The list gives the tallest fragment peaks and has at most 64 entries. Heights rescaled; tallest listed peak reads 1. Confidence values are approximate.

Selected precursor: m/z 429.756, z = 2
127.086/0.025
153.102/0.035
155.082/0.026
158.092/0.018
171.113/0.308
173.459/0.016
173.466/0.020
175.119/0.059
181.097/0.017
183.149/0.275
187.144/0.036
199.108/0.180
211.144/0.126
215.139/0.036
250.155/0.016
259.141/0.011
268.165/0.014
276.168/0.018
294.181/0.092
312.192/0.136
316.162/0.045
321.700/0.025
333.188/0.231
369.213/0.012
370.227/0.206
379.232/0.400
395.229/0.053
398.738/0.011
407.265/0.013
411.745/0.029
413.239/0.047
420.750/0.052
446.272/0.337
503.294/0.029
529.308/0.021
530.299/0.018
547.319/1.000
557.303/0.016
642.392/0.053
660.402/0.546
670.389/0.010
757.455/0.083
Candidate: TPLTIGTR
How sure: 99%
Modifications: none
Intensity explained: 94%
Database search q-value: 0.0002
Fragment matches: y5 547.319, y6 660.402, y7++ 379.232, y4 446.272, a2 171.113, PL-CO internal 183.149, y3 333.188, y7-H2O++ 370.227, b2 199.108, b3 312.192, PL internal 211.144, b3-H2O 294.181, y7 757.455, y1 175.119, y6-H2O 642.392, b4-H2O 395.229, parent-H2O++ 420.750, b4 413.239, y3-NH3 316.162, LT internal 215.139, LT-CO internal 187.144, y6-H2O++ 321.700, y5-H2O 529.308, y2 276.168, y1-NH3 158.092, b2-H2O 181.097, y2-NH3 259.141

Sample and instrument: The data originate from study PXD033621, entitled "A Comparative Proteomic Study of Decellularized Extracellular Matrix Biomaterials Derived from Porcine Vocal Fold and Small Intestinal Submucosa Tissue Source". The sample under study is from Sus scrofa. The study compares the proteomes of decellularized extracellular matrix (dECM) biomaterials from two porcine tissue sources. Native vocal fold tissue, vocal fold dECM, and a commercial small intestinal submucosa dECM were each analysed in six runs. Sample conditions: material: small intestinal submucosa; treatment: decellularized (commercial). Proteolytic enzyme: trypsin. Instrument | Orbitrap Fusion.